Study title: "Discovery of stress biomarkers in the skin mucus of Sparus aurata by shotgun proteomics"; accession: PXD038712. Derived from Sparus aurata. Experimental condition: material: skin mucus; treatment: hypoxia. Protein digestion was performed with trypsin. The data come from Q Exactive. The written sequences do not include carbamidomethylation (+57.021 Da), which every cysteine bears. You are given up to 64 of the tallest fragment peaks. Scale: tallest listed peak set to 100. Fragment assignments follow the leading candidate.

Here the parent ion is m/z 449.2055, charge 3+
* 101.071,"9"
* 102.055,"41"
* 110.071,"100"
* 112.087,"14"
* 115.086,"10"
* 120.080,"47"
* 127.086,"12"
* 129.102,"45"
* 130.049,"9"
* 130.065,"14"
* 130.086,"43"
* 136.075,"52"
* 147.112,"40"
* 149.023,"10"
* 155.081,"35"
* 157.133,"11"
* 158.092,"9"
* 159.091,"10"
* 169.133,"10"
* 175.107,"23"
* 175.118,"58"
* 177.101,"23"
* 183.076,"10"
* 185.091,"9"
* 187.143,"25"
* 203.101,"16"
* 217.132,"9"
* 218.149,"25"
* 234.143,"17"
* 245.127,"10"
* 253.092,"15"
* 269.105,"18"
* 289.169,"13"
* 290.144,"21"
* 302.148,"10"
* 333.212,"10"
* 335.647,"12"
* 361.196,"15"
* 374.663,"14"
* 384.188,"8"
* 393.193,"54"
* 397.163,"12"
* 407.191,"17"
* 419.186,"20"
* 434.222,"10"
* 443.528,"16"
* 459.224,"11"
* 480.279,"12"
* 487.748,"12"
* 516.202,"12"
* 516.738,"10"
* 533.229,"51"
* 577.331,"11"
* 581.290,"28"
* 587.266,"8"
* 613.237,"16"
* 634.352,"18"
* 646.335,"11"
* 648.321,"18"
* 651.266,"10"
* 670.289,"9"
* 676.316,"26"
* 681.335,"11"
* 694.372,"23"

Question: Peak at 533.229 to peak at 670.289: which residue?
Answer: Gap 137.060: histidine (H), residue mass 137.059.

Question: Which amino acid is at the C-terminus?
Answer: Arginine, R.

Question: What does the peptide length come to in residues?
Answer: Residues: 10.

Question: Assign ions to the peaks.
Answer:
y1 +R: 175.12
y2 +D: 290.14
y3 +E: 419.19
y4 +N: 533.23
y5 +H: 670.29
y5++: 335.65
b3 +GFR: 361.20
b5 +WE: 676.32
b6++ +H: 407.19
y1-NH3: 158.09
y4-NH3: 516.20
a2: 177.10
a5: 648.32
p-NH3+++: 443.53
immonium E: 102.06
immonium H: 110.07
immonium R-NH3: 112.09
immonium F: 120.08
immonium W: 159.09

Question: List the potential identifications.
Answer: GFRWEHNEDR [firm, 99%]

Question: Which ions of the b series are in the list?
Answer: b3, b5 and b6.